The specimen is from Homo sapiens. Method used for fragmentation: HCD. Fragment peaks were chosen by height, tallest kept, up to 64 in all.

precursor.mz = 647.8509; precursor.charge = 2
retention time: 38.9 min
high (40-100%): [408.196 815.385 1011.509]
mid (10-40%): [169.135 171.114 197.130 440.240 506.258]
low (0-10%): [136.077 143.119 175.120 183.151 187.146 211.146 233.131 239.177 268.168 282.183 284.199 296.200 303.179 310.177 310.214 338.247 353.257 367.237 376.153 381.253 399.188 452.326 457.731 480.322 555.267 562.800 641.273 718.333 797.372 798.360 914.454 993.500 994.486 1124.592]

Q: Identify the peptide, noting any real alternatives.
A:
1. VALPVPYDHQR - high, 99%

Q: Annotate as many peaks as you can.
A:
136.077,Imm-Y
143.119,a2
169.135,int. PV-CO
171.114,b2
175.120,y1
183.151,int. LP-CO
197.130,int. PV
211.146,int. LP
282.183,int. ALP
284.199,b3
303.179,y2
310.214,int. LPV
353.257,a4
376.153,int. PYD
381.253,b4
399.188,y6-H2O^2
408.196,y6^2
440.240,y3
452.326,a5
457.731,y7^2
480.322,b5
506.258,y8^2
555.267,y4
562.800,y9^2
641.273,int. PYDHQ
718.333,y5
797.372,y6-H2O
798.360,y6-NH3
815.385,y6
914.454,y7
993.500,y8-H2O
994.486,y8-NH3
1011.509,y8
1124.592,y9

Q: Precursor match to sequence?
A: The m/z calculates to 647.8488, so the error is +3.3 ppm.